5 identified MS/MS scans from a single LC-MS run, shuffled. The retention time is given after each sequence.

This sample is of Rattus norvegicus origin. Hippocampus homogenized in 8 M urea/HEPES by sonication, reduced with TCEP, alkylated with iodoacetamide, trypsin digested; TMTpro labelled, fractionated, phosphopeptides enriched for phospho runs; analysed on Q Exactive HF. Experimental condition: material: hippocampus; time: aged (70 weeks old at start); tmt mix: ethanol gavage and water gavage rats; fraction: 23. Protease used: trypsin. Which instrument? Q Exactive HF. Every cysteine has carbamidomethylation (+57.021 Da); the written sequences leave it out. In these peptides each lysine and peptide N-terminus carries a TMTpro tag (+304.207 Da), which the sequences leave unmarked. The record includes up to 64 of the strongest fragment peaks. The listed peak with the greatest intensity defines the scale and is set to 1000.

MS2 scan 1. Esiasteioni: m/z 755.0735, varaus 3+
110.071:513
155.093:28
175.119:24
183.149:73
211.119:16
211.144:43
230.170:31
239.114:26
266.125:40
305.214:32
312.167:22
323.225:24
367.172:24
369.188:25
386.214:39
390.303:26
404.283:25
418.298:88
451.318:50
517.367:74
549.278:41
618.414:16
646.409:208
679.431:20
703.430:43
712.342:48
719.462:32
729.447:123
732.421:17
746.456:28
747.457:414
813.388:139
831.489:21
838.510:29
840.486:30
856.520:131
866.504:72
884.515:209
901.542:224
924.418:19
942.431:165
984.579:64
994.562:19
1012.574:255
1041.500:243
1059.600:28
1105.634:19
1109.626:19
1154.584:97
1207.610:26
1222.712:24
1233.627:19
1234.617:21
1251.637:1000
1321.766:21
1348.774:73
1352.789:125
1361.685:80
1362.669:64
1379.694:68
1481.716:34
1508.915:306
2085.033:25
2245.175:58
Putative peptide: IVETHQPIVETYYGPGR
ID confidence: secure, 99%
Ion assignments: 110.07 [Imm-H], 175.12 [y1], 183.15 [int(PI-CO)], 211.12 [int(TH-CO)], 211.14 [int(PI)], 239.11 [int(TH)], 266.13 [int(HQ)], 305.21 [cleaved tag], 312.17 [y3-NH3], 367.17 [int(THQ)], 369.19 [y4-NH3], 386.21 [y4], 390.30 [a1], 418.30 [b1], 517.37 [b2], 549.28 [y5], 618.41 [a3], 646.41 [b3], 712.34 [y6], 719.46 [a4], 729.45 [b4-H2O], 747.46 [b4], 813.39 [y7], 856.52 [a5], 866.50 [b5-H2O], 884.52 [b5], 924.42 [y8-H2O], 942.43 [y8], 984.58 [a6], 994.56 [b6-H2O], 1012.57 [b6], 1041.50 [y9], 1109.63 [b7], 1154.58 [y10], 1222.71 [b8], 1233.63 [y11-H2O], 1234.62 [y11-NH3], 1251.64 [y11], 1361.69 [y12-H2O], 1362.67 [y12-NH3], 1379.69 [y12]
Eluted at 56.5 min

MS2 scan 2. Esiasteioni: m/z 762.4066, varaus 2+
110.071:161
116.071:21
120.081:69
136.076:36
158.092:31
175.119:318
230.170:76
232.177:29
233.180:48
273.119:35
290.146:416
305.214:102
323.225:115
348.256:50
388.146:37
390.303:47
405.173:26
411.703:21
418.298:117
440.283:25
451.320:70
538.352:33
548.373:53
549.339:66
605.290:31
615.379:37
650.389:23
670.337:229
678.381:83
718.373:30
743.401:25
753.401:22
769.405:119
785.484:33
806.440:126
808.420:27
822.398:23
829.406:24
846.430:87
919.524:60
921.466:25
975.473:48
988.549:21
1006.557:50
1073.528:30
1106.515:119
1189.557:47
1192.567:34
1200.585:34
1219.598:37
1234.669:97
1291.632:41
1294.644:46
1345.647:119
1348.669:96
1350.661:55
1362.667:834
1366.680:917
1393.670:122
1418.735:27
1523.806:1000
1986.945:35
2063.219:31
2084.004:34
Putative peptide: LMEQLSLDDR
ID confidence: secure, 99%
Ion assignments: 158.09 [y1-NH3], 175.12 [y1], 273.12 [y2-NH3], 290.15 [y2], 305.21 [cleaved tag], 388.15 [y3-NH3], 390.30 [a1], 405.17 [y3], 418.30 [b1], 549.34 [b2], 605.29 [y5], 650.39 [a3], 678.38 [b3], 718.37 [y6], 753.40 [parent-H2O 2+], 806.44 [b4], 829.41 [y7-NH3], 846.43 [y7], 919.52 [b5], 975.47 [y8], 988.55 [b6-H2O], 1006.56 [b6], 1106.52 [y9], 1234.67 [b8], 1523.81 [parent]
Eluted at 72.2 min

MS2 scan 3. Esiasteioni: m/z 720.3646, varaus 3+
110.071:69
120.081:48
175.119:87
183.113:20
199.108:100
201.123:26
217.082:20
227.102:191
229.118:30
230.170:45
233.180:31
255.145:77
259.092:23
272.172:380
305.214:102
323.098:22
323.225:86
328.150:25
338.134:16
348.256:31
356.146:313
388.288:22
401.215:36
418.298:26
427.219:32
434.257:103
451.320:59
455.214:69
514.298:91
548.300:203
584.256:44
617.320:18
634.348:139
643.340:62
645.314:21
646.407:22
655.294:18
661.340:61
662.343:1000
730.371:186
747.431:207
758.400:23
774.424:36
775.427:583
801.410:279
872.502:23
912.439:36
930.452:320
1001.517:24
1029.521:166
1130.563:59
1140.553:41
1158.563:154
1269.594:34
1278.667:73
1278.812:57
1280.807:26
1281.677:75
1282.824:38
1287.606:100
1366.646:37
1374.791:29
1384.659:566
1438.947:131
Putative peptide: ENNIPEEVEASELEPR
ID confidence: secure, 99%
Ion assignments: 175.12 [y1], 199.11 [int(PE-CO)], 201.12 [int(EV-CO)], 217.08 [int(SE)], 227.10 [int(PE)], 229.12 [int(EV)], 255.15 [y2-NH3], 259.09 [int(EE)], 272.17 [y2], 305.21 [cleaved tag], 338.13 [int(PEE-H2O)], 356.15 [int(PEE)], 401.22 [y3], 434.26 [b1], 455.21 [int(PEEV)], 514.30 [y4], 548.30 [b2], 584.26 [int(PEEVE)], 634.35 [a3], 643.34 [y5], 645.31 [b3-NH3], 655.29 [int(PEEVEA)], 662.34 [b3], 730.37 [y6], 747.43 [a4], 758.40 [b4-NH3], 775.43 [b4], 801.41 [y7], 912.44 [y8-H2O], 930.45 [y8], 1001.52 [b6], 1029.52 [y9], 1130.56 [b7], 1140.55 [y10-H2O], 1158.56 [y10], 1269.59 [y11-H2O], 1287.61 [y11], 1366.65 [y12-H2O], 1384.66 [y12]
Eluted at 64.5 min

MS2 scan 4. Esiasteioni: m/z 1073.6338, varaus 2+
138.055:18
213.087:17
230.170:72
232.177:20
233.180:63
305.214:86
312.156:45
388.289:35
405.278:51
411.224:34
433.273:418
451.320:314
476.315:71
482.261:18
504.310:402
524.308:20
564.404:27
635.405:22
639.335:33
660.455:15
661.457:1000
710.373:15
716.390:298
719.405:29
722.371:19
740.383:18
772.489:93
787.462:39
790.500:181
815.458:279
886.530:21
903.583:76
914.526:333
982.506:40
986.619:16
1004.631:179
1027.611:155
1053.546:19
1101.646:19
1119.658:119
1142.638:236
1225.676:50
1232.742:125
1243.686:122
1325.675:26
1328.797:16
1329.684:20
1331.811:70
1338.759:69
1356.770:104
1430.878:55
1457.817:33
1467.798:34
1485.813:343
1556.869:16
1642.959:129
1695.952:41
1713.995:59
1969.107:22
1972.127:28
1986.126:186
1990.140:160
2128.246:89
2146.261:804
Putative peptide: QAPDVVLDTLEPLK
ID confidence: secure, 99%
Ion assignments: 213.09 [int(PD)], 305.21 [cleaved tag], 312.16 [int(PDV)], 405.28 [a1], 411.22 [int(PDVV)], 433.27 [b1], 451.32 [y1], 476.32 [a2], 504.31 [b2], 524.31 [int(PDVVL)], 564.40 [y2], 639.34 [int(PDVVLD)], 661.46 [y3], 716.39 [b4], 772.49 [y4-H2O], 787.46 [a5], 790.50 [y4], 815.46 [b5], 886.53 [a6], 903.58 [y5], 914.53 [b6], 986.62 [y6-H2O], 1004.63 [y6], 1027.61 [b7], 1101.65 [y7-H2O], 1119.66 [y7], 1142.64 [b8], 1225.68 [b9-H2O], 1232.74 [y8], 1243.69 [b9], 1331.81 [y9], 1338.76 [b10-H2O], 1356.77 [b10], 1430.88 [y10], 1457.82 [a11], 1467.80 [b11-H2O], 1485.81 [b11], 1642.96 [y12], 1695.95 [b13], 1714.00 [y13], 2146.26 [parent]
Eluted at 89.7 min

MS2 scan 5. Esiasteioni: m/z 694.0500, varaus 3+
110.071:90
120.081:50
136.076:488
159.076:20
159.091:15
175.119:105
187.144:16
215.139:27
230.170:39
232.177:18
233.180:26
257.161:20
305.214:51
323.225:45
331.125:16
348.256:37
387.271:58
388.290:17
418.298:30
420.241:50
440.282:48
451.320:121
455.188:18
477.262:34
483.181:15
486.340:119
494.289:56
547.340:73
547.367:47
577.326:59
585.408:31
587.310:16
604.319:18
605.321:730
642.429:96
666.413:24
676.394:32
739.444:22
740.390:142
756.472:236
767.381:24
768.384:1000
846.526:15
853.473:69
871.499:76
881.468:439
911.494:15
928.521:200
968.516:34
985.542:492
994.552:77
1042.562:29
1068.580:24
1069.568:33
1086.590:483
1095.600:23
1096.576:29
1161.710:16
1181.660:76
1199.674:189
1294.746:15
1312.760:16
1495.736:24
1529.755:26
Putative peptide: DGQYLLTGGDNGVVIVR
ID confidence: secure, 99%
Ion assignments: 136.08 [Imm-Y], 159.08 [int(TG)], 175.12 [y1], 187.14 [int(LT-CO)], 215.14 [int(LT)], 257.16 [y2-NH3], 305.21 [cleaved tag], 331.13 [int(TGGD)], 387.27 [y3], 420.24 [b1], 477.26 [b2], 486.34 [y4], 577.33 [a3], 585.41 [y5], 587.31 [b3-H2O], 605.32 [b3], 642.43 [y6], 739.44 [y7-NH3], 740.39 [a4], 756.47 [y7], 768.38 [b4], 853.47 [a5], 871.50 [y8], 881.47 [b5], 911.49 [y9-NH3], 928.52 [y9], 968.52 [y10-NH3], 985.54 [y10], 994.55 [b6], 1068.58 [y11-H2O], 1069.57 [y11-NH3], 1086.59 [y11], 1095.60 [b7], 1181.66 [y12-H2O], 1199.67 [y12], 1294.75 [y13-H2O], 1312.76 [y13], 1495.74 [b12]
Eluted at 76.4 min